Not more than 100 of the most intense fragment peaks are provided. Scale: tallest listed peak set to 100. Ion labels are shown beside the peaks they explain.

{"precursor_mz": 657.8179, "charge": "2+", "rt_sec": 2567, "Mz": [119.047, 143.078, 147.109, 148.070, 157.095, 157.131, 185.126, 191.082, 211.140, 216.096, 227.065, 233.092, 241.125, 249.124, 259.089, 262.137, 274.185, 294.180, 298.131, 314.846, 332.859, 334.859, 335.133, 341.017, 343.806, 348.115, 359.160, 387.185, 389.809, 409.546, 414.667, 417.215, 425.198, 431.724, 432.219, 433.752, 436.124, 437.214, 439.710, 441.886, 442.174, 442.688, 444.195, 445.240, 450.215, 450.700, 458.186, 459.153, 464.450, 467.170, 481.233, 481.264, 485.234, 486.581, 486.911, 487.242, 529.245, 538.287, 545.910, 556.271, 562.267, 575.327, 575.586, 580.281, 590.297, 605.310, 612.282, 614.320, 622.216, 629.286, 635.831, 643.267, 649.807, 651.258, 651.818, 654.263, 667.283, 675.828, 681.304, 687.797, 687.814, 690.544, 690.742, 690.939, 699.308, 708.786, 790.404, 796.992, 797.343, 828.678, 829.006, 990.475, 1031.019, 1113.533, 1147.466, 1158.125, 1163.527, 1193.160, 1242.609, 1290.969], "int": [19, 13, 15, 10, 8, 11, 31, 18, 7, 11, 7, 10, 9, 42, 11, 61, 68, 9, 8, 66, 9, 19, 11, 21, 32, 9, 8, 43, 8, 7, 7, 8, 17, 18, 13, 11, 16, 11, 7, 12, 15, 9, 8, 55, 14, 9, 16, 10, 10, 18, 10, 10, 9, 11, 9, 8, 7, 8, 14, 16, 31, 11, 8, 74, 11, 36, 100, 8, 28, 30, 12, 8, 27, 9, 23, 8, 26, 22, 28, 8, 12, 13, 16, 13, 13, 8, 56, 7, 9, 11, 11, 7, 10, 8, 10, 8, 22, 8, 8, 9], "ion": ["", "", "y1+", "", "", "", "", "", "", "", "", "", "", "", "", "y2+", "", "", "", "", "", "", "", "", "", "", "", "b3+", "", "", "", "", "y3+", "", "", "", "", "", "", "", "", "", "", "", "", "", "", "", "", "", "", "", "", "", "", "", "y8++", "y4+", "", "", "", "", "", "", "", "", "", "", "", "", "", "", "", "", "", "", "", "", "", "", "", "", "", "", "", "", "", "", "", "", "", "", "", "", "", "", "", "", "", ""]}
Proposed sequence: EKEFNELYDK
Match confidence: very likely
Modifications: none | Calculated mass: 1313.6139 Da | Matched intensity: 9% | Bonds covered: 6 of 9 | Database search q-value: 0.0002 | Protein: L-glutamate gamma-semialdehyde dehydrogenase (CPM_1334, A0A1N5VFG4) | Location: 18-27 | Species: Cuniculiplasma divulgatum | Order not fixed by the main ion series: E1-K2, F4-E6

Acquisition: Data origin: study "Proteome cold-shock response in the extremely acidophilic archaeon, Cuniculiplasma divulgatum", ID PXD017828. Source organism: Cuniculiplasma divulgatum. Experimental condition: strain: S5 (JCM 30642T); material: cells; medium: modified DSMZ medium 88. The sample was digested using trypsin.